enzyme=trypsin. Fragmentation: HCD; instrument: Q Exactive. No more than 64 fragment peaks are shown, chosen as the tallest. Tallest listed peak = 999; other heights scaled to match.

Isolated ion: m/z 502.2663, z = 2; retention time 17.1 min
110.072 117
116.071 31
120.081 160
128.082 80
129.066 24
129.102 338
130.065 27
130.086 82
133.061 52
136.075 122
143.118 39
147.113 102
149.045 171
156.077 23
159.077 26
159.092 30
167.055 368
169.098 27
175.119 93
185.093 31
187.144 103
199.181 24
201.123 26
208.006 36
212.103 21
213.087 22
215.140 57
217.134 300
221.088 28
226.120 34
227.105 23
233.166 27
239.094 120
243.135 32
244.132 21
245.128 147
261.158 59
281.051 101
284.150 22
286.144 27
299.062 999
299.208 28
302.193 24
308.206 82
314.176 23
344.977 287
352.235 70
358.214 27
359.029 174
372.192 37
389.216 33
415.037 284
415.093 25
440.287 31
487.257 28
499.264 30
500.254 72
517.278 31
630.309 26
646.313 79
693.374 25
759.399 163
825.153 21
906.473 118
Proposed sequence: PFLEQQNK 0.99
Molecular formula: C45H70N12O14 | Share of listed intensity explained: 31% | Backbone bonds with an ion: 7 of 7 | Observed mass: 1002.518 Da
Assignments:
110.072 117 ?
116.071 31 ?
120.081 160 imm F
128.082 80 ?
129.066 24 ?
129.102 338 y1-H2O
130.065 27 ?
130.086 82 y1-NH3
133.061 52 ?
136.075 122 ?
143.118 39 ?
147.113 102 y1
149.045 171 ?
156.077 23 ?
159.077 26 ?
159.092 30 ?
167.055 368 ?
169.098 27 ?
175.119 93 ?
185.093 31 ?
187.144 103 ?
199.181 24 ?
201.123 26 ?
208.006 36 ?
212.103 21 ?
213.087 22 ?
215.140 57 ?
217.134 300 a2
221.088 28 ?
226.120 34 ?
227.105 23 ?
233.166 27 ?
239.094 120 ?
243.135 32 ?
244.132 21 y2-NH3
245.128 147 b2
261.158 59 y2
281.051 101 ?
284.150 22 ?
286.144 27 ?
299.062 999 ?
299.208 28 ?
302.193 24 ?
308.206 82 ?
314.176 23 ?
344.977 287 ?
352.235 70 ?
358.214 27 b3
359.029 174 ?
372.192 37 y3-NH3
389.216 33 y3
415.037 284 ?
415.093 25 ?
440.287 31 ?
487.257 28 b4
499.264 30 y4-H2O
500.254 72 y4-NH3
517.278 31 y4
630.309 26 ?
646.313 79 y5
693.374 25 ?
759.399 163 y6
825.153 21 ?
906.473 118 y7